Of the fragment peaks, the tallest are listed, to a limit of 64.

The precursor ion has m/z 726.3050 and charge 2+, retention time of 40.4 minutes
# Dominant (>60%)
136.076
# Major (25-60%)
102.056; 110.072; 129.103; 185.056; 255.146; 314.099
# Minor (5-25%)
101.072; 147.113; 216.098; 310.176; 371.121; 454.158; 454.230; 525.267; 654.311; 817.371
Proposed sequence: SN(-nh3)EGTYYESQYK, 0.75 / anything else, 0.25
Precursor neutral mass: 1450.595 Da
Peak labels: 101.072 = imm(Q), 102.056 = imm(E), 129.103 = y_1-H2O, 136.076 = imm(Y), 147.113 = y_1, 185.056 = b_2, 216.098 = internal SQ, 310.176 = y_2, 314.099 = b_3, 371.121 = b_4, 454.158 = b_5-H2O, 525.267 = y_4, 654.311 = y_5, 817.371 = y_6

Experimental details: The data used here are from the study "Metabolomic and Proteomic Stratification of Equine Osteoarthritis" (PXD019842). organism=Equus caballus. Recorded for this sample: material: synovial fluid; extract: ProteoMiner depleted. Enzymatic digestion was performed using trypsin. The data come from Q Exactive.